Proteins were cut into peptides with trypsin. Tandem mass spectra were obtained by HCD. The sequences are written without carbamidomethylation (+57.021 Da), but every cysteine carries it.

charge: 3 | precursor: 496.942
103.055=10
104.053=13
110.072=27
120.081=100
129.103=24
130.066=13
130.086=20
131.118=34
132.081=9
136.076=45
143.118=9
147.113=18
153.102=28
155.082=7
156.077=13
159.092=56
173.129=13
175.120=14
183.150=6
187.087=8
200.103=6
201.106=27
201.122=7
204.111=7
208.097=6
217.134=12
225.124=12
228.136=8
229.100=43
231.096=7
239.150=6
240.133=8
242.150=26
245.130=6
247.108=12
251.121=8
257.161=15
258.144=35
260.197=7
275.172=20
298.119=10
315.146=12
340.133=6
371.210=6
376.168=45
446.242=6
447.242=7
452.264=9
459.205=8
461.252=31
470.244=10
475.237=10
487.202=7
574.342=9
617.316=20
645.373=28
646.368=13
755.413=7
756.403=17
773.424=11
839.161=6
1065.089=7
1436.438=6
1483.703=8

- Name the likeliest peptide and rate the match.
  LQPMFVQALWQK
Confidence: 0.99

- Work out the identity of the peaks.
  imm M = 104.053, imm F = 120.081, y1-H2O = 129.103, y1-NH3 = 130.086, y1 = 147.113, imm W = 159.092, internal-QA = 200.103, internal-PM-CO = 201.106, b2-NH3 = 225.124, internal-VQ = 228.136, internal-PM = 229.100, b2 = 242.150, y2-H2O = 257.161, y2-NH3 = 258.144, y2 = 275.172, internal-WQ = 315.146, internal-ALW = 371.210, internal-PMF = 376.168, internal-FVQA = 446.242, y3 = 461.252, b4 = 470.244, internal-PMFV = 475.237, b5 = 617.316, y5 = 645.373, y6-NH3 = 756.403, y6 = 773.424